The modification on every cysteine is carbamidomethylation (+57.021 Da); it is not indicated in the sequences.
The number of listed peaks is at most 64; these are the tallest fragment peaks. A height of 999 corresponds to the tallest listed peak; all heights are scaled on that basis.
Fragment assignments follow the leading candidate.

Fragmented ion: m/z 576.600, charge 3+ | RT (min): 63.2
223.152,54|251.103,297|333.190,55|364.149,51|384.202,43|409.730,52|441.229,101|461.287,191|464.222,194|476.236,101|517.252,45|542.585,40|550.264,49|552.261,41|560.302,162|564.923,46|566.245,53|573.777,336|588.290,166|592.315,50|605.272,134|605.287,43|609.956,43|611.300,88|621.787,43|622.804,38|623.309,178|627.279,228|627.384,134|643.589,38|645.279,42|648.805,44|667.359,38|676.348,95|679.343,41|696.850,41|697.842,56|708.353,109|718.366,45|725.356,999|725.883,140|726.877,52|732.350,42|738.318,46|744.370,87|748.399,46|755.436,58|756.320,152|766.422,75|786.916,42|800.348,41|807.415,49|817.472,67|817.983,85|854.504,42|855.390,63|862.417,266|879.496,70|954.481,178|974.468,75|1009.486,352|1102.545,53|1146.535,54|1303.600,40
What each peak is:
* 725.356 = y13++
* 1009.486 = y9
* 573.777 = y10++
* 251.103 = a2
* 862.417 = y8
* 623.309 = y11++
* 476.236 = y4
* 1146.535 = y10
* 718.366 = y6
* 384.202 = FVH internal
* 696.850 = y12++
Assignment: DYGFVHFGSIEEAEK (99%)
Theoretical neutral mass: 1726.7839 Da
Share of listed intensity explained: 40%
Bonds covered: 8 of 14
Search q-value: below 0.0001
Neutral mass: 1726.778 Da
Order taken from the database: D1-Y2, G8-S9, I10-E11, E12-K15

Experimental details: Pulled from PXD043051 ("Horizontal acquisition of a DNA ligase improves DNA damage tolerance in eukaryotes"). Species: Adineta vaga. Sample details: material: whole animal soluble protein extract. The digesting enzyme was trypsin. These spectra were measured on timsTOF Pro.